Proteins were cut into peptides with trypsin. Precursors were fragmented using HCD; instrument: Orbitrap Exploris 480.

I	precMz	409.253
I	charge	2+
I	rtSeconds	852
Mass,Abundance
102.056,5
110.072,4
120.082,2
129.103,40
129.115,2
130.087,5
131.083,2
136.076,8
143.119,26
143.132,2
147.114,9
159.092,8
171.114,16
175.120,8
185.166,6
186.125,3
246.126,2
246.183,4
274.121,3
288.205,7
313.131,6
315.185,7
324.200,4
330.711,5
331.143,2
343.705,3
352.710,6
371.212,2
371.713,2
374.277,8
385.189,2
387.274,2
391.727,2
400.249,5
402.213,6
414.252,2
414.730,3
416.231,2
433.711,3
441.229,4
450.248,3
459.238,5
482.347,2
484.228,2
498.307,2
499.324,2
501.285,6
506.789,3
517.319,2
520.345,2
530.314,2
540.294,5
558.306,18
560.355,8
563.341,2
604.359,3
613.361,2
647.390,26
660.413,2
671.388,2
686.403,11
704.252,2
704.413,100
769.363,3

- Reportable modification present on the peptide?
  No, there is none to report.

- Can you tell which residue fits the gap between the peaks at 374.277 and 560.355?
  The gap comes to 186.078. The residue that fits is tryptophan (W), residue mass 186.079.

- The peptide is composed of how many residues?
  The peptide is 7 residues long.

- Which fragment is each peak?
  y1 +K = 147.11; y2 +V = 246.18; y3 +K = 374.28; y4 +W = 560.36; y5 +S = 647.39; y5(2+) = 324.20; y6 +G = 704.41; y6(2+) = 352.71; b2 +IG = 171.11; b6 = 671.39; y1-H2O = 129.10; y1-NH3 = 130.09; y6-H2O = 686.40; y6-H2O(2+) = 343.71; a2 = 143.12; prec-H2O(2+) = 400.25; internal-SW-CO = 246.13; internal-SW = 274.12; internal-GSW-H2O = 313.13; internal-WK = 315.19; internal-GSW = 331.14; internal-SWK = 402.21; internal-WKV = 414.25; internal-GSWK = 459.24; internal-SWKV = 501.29; immonium W = 159.09

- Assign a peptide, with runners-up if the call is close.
  IGSWKVK
Match confidence: 99%
Lower-ranked matches: none in contention

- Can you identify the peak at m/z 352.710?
  The identity of the m/z 352.710 peak is y6(2+): the last 6 residues (GSWKVK), charge 2+.